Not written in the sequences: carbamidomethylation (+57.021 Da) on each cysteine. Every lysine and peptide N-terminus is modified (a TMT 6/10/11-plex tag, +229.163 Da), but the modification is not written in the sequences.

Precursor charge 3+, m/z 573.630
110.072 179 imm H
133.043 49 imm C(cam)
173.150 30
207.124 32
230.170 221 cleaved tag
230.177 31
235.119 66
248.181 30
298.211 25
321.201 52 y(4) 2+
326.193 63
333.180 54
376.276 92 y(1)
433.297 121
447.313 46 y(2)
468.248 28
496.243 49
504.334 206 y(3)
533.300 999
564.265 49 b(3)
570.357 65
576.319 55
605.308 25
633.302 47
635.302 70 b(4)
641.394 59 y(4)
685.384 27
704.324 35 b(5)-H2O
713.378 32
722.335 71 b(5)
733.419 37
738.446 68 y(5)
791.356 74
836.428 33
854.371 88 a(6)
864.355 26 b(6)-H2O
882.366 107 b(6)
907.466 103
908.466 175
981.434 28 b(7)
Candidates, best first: {"SCSASCVPHGAK": 0.99}
Share of listed intensity explained: 40% | Cleavages seen: 9 of 11 | Taxon: Homo sapiens | Measured neutral mass: 1717.868 Da | Stretches of unproven order: S1-S3

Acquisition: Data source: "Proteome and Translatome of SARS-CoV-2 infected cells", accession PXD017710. The sample was taken from Homo sapiens. Conditions of this sample: run type: fraction series; material: cells; fraction: 8. The proteins were cleaved with trypsin. Tandem mass spectra were obtained on Q Exactive HF by means of HCD fragmentation.